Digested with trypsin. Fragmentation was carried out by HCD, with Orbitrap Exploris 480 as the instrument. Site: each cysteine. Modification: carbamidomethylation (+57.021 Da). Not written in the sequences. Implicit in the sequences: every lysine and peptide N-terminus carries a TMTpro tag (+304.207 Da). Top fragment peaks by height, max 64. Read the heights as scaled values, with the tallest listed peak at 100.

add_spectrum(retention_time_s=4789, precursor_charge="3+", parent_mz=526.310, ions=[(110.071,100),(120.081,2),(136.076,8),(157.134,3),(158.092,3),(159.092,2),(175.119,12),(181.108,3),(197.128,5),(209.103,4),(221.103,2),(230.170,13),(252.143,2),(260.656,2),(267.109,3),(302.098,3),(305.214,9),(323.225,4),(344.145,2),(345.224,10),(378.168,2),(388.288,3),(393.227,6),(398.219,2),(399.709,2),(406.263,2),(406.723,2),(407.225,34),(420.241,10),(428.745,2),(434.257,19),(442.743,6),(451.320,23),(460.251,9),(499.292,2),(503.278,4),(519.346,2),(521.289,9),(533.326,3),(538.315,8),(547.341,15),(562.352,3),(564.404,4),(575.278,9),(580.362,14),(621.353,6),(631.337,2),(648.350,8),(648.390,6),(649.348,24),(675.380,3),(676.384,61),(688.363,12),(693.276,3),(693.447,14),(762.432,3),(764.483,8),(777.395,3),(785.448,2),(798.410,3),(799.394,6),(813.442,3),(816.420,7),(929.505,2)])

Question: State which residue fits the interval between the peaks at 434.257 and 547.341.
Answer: The gap amounts to 113.084; the matching residue is leucine or isoleucine (L/I) at residue mass 113.084.

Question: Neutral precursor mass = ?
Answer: First m/z − 1.00728, then × 3: 1575.908 Da.

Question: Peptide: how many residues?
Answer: A total of 8 residues.

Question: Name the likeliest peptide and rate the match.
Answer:
#1 ELEHALEK (near certain, 99%)

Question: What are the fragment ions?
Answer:
y1 +K	451.320
y2 +E	580.362
y3 +L	693.447
y4 +A	764.483
b1 +E	434.257
b2 +L	547.341
b3 +E	676.384
b4 +H	813.442
b4++	407.225
b5++ +A	442.743
y2-H2O	562.352
b4-H2O++	398.219
a1	406.263
a2	519.346
a3	648.390
a4	785.448
internal HA-CO	181.108
internal HA	209.103
internal EH	267.109
imm(H)	110.071
tag ion	305.214

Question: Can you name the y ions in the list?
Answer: y1, y2, y3 and y4.

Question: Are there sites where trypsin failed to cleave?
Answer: No missed sites.

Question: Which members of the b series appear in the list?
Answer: b1, b2, b3, b4 and b5.